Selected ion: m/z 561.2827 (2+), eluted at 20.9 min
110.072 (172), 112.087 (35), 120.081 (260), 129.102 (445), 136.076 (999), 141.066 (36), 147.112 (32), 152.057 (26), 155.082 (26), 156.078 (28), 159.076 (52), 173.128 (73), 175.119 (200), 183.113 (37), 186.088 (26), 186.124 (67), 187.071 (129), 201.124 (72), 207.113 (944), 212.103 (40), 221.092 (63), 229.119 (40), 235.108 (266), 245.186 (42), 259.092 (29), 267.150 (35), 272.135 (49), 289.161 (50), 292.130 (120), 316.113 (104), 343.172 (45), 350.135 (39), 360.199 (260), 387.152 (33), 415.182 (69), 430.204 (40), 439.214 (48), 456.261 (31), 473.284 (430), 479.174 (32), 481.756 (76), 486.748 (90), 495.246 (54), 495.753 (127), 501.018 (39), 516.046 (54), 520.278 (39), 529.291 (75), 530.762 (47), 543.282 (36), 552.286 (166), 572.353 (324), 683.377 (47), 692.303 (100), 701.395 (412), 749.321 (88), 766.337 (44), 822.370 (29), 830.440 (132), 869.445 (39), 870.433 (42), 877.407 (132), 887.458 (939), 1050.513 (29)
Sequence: AYGEEVIANR (99%)
Mods: none
Monoisotopic mass: 1120.5513 Da
Error: -0.4 ppm
Explained intensity: 69%
Cleavages seen: 9 of 9
Assignments:
175.119	y1+ +R
289.161	y2+ +N
360.199	y3+ +A
473.284	y4+ +I
572.353	y5+ +V
701.395	y6+ +E
830.440	y7+ +E
887.458	y8+ +G
1050.513	y9+ +Y
235.108	b2+ +AY
292.130	b3+ +G
272.135	y2-NH3+
343.172	y3-NH3+
456.261	y4-NH3+
869.445	y8-H2O+
870.433	y8-NH3+
207.113	a2+
159.076	GE-CO internal
186.088	AN internal
187.071	GE internal
201.124	EV-CO internal
221.092	YG internal
229.119	EV internal
259.092	EE internal
316.113	GEE internal
350.135	YGE internal
415.182	GEEV internal
479.174	YGEE internal
112.087	imm(R-NH3)
136.076	imm(Y)

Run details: Digest: trypsin. Acquired on Q Exactive with HCD.